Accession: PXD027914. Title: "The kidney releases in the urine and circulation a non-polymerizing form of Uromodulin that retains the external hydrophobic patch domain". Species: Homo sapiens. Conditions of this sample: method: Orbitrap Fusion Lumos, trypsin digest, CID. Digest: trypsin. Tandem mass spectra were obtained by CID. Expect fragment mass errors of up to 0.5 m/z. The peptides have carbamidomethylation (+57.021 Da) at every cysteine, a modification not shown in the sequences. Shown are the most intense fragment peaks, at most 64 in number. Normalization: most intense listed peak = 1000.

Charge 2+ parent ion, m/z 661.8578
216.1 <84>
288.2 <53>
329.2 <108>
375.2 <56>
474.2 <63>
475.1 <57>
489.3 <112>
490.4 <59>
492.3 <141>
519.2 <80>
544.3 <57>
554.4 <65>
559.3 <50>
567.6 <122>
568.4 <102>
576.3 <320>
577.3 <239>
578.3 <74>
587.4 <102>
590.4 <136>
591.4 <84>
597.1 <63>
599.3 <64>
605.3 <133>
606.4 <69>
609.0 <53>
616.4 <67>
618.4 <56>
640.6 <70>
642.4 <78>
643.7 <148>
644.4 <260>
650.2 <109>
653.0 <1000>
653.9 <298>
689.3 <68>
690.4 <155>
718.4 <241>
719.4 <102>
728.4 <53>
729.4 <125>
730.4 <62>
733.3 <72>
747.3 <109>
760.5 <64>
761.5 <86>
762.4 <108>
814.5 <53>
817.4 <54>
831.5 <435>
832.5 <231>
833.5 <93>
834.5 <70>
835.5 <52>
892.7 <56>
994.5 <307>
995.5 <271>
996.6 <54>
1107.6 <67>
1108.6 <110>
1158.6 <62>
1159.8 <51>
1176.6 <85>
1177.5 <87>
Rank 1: NTLYLQTNSLR
Confidence: very high
Chemical formula: C57H95N17O19
Share of listed intensity explained: 47%
Cleavages seen: 8 of 10
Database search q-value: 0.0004
From protein: Probable non-functional immunoglobulin heavy variable 3-35 (IGHV3-35, A0A0C4DH35)
Organism: Homo sapiens
Measured neutral mass: 1321.701 Da
Peaks accounted for: 288.2 y(2); 375.2 y(3); 489.3 y(4); 590.4 y(5); 718.4 y(6); 831.5 y(7); 994.5 y(8); 1107.6 y(9); 554.4 y(9)(2+); 216.1 b(2); 329.2 b(3); 492.3 b(4); 605.3 b(5); 733.3 b(6); 834.5 b(7); 814.5 y(7)-NH3; 474.2 b(4)-H2O; 587.4 b(5)-H2O; 817.4 b(7)-NH3; 653.0 precursor-H2O(2+); 606.4 b(5) iso1; 719.4 y(6) iso1; 832.5 y(7) iso1